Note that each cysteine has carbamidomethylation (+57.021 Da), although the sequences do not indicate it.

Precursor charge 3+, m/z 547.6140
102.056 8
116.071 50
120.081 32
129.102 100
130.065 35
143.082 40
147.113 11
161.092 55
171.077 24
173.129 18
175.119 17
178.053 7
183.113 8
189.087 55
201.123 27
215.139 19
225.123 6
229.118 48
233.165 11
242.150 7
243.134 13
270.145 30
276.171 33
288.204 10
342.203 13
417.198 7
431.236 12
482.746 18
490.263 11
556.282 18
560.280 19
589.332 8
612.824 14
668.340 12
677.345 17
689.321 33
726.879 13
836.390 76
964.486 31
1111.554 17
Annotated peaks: 175.119 [y1 +R], 431.236 [y3 +QQ], 560.280 [y4 +E], 689.321 [y5 +E], 836.390 [y6 +F], 964.486 [y7 +K], 482.746 [y7^2+], 1111.554 [y8 +F], 556.282 [y8^2+], 612.824 [y9^2+ +I], 726.879 [y11^2+ +VE], 189.087 [b2 +ST], 417.198 [b4 +VE], 677.345 [b6 +IF], 668.340 [y10-18^2+], 171.077 [b2-18], 270.145 [b3-18], 161.092 [a2], 173.129 [int. TV-28], 183.113 [int. TV-18], 201.123 [int. TV], 215.139 [int. EI-28], 225.123 [int. EI-18], 229.118 [int. VE], 243.134 [int. EI], 276.171 [int. FK], 342.203 [int. VEI], 102.056 [immonium E], 120.081 [immonium F]
Candidate: STVEIFKFEEQQR [high, 99%]
Modified residues: none | Backbone bonds with an ion: 9 of 12 | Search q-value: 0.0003 | Source protein: Serum paraoxonase/lactonase 3 (PON3, Q15166) | Location: 138-150 | Measured neutral mass: 1639.820 Da | Residues the ladder does not order: S1-T2, V3-E4

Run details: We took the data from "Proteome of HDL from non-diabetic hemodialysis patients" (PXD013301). This sample is of Homo sapiens origin. The study characterises the protein composition of HDL particles isolated from plasma of non-diabetic hemodialysis patients and compares it with HDL from healthy potential kidney donors. Label-free quantification identifies HDL proteins that are more or less abundant in hemodialysis patients. Sample conditions: material: HDL from plasma; clinical group: hemodialysis, non-diabetic. The proteins were cleaved with trypsin. Note that the instrument was Q Exactive.